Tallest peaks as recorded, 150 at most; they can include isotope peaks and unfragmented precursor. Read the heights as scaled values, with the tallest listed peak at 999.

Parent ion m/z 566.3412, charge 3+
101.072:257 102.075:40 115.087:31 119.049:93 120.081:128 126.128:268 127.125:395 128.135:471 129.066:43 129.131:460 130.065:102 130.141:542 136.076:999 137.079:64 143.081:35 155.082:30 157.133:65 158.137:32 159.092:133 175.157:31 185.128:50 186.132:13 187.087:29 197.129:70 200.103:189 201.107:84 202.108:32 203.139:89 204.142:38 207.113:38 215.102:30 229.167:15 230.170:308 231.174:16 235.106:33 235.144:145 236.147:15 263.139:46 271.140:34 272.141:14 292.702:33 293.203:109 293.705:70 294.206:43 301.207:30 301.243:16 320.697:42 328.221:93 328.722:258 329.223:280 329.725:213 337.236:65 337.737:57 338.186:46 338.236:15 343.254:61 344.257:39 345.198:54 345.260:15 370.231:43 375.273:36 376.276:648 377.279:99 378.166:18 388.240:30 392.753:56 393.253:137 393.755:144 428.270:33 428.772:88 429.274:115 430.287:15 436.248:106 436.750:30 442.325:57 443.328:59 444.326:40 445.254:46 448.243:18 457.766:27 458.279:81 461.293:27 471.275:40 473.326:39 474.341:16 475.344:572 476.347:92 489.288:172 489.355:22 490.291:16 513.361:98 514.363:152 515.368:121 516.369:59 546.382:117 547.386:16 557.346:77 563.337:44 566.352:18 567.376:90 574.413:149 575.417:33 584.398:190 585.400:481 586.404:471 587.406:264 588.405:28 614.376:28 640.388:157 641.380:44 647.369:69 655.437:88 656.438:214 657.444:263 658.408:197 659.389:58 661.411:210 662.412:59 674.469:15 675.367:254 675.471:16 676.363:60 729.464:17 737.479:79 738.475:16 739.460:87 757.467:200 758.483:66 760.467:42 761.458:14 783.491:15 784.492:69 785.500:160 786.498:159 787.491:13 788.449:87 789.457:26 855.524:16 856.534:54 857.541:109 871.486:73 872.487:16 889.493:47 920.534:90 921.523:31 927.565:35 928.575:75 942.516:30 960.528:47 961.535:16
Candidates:
1) [TMT6plex]-ASTWLTAYVVK[TMT6plex] (confidence 0.99)
Precursor error: +3.1 ppm
Intensity explained: 40%
Protein: Complement C3 (C3, A0ABI8ASK7)
Location: 1075-1085
Observed mass: 1696.002 Da
Assignments:
* 126.128 = reporter
* 127.125 = reporter
* 128.135 = reporter
* 129.131 = reporter
* 130.141 = reporter
* 136.076 = Y immonium
* 137.079 = Y immonium isotope
* 159.092 = W immonium
* 230.170 = whole tag
* 231.174 = whole tag isotope
* 301.207 = b_1
* 370.231 = b_2-H2O
* 376.276 = y_1
* 377.279 = y_1 isotope
* 388.240 = b_2
* 461.293 = a_3
* 471.275 = b_3-H2O
* 475.344 = y_2
* 476.347 = y_2 isotope
* 489.288 = b_3
* 490.291 = b_3 isotope
* 574.413 = y_3
* 575.417 = y_3 isotope
* 647.369 = a_4
* 675.367 = b_4
* 737.479 = y_4
* 738.475 = y_4 isotope
* 788.449 = b_5
* 789.457 = b_5 isotope
* 871.486 = b_6-H2O
* 872.487 = b_6-H2O isotope
* 889.493 = b_6
* 960.528 = b_7
* 961.535 = b_7 isotope

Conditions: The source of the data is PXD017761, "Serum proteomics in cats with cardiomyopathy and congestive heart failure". The biological source of the sample is Felis catus. Experimental condition: material: serum. Digestion: trypsin. Mass spectrometer used: Q Exactive.